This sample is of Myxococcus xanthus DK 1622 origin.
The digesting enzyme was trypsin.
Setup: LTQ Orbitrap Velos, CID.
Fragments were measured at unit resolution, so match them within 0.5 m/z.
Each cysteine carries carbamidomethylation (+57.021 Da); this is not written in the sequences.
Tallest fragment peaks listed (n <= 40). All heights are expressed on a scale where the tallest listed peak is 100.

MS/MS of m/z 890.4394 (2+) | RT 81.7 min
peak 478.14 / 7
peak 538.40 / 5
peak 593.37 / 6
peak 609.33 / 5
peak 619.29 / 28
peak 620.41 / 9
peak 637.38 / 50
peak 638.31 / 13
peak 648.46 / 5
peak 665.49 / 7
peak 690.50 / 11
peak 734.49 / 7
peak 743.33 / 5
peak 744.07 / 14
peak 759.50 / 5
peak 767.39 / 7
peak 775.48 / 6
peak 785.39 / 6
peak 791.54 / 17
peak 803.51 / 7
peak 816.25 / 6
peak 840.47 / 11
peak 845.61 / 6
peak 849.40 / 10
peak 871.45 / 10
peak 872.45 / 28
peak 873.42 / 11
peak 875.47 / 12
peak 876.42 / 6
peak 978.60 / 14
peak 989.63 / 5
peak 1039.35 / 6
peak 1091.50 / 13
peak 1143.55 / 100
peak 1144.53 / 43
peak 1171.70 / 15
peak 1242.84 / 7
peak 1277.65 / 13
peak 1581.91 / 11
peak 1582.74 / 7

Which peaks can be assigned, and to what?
[(665.49, "y6"), (875.47, "y8 +PL"), (989.63, "y9 +N"), (1143.55, "y11 +PG"), (1242.84, "y12 +V"), (1581.91, "y15 +PEL"), (538.40, "b5"), (637.38, "b6 +V"), (734.49, "b7 +P"), (791.54, "b8 +G"), (744.07, "b14^2"), (619.29, "b6-H2O"), (609.33, "a6"), (620.41, "b6-H2O iso1"), (638.31, "b6 iso1"), (876.42, "y8 iso1"), (1144.53, "y11 iso1"), (1582.74, "y15 iso1")]

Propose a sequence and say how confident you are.
TPPELVPGNPLHYASGM, probability 0.99